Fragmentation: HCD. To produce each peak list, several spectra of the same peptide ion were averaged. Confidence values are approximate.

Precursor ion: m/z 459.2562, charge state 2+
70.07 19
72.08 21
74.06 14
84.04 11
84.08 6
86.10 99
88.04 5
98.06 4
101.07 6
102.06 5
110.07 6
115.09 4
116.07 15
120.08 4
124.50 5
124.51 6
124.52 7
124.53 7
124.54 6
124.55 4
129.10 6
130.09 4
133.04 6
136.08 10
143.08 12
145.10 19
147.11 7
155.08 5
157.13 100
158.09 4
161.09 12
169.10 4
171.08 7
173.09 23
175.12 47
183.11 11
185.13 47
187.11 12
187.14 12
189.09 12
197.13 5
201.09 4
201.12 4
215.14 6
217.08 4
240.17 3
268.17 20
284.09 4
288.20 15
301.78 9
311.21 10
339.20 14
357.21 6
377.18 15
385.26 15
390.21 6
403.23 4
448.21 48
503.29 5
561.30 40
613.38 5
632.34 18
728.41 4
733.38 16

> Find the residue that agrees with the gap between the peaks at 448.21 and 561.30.
The residue mass of leucine or isoleucine (L/I) is 113.08, which matches the gap of 113.09.

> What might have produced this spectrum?
ALTALASDR
Assignment confidence: secure

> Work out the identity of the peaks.
| m/z | ion |
|---|---|
| 175.12 | y(1)+ +R |
| 377.18 | y(3)+ +SD |
| 448.21 | y(4)+ +A |
| 561.30 | y(5)+ +L |
| 632.34 | y(6)+ +A |
| 733.38 | y(7)+ +T |
| 185.13 | b(2)+ +AL |
| 357.21 | b(4)+ +TA |
| 158.09 | y(1)-NH3+ |
| 268.17 | b(3)-H2O+ |
| 339.20 | b(4)-H2O+ |
| 157.13 | a(2)+ |
| 145.10 | int TA-CO |
| 155.08 | int TA-H2O |
| 173.09 | int TA |
| 187.14 | int LT-CO |
| 197.13 | int LT-H2O |
| 215.14 | int LT |
| 74.06 | immonium T |
| 86.10 | immonium L/I |
| 88.04 | immonium D |

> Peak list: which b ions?
b2 and b4.

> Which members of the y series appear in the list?
y1, y3, y4, y5, y6 and y7.